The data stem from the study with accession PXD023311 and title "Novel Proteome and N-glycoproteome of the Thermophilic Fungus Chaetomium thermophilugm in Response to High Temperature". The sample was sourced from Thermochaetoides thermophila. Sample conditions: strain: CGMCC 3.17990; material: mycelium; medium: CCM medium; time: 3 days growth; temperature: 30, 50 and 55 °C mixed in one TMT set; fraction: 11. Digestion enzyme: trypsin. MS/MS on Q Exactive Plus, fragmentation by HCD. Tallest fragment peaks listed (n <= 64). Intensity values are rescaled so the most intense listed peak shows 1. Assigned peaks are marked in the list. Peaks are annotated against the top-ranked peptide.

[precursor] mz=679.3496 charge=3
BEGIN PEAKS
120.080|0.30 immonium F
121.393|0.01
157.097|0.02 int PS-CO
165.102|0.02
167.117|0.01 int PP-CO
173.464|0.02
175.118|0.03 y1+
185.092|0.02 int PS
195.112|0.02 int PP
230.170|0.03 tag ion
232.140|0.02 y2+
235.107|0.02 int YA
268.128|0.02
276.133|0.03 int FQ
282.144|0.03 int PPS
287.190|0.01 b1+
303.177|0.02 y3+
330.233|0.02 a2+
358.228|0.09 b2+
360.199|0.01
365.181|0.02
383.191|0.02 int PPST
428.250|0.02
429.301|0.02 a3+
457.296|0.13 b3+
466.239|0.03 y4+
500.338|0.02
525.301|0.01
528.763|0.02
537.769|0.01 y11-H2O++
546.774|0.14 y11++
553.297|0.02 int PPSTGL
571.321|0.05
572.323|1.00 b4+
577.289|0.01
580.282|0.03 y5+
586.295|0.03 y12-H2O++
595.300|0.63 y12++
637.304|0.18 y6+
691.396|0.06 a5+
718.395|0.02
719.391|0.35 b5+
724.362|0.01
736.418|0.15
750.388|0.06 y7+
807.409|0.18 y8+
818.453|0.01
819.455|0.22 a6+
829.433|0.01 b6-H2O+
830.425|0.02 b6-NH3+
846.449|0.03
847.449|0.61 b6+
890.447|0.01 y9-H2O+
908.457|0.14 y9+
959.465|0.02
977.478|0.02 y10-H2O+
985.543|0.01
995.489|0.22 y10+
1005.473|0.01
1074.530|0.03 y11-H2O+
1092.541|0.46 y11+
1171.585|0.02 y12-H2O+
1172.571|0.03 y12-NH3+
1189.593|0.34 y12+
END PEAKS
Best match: [TMT6plex]-GAVDFQPPSTGLGNYAGR (confidence 99%)
Mass error: -2.8 ppm | Backbone bonds with an ion: 17 of 17 | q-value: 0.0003 | Source protein: Transketolase (CTHT_0066780, G0SGL7) | Residues: 393-410 | Species: Chaetomium thermophilum | Measured neutral mass: 2035.027 Da | Order not fixed by the main ion series: none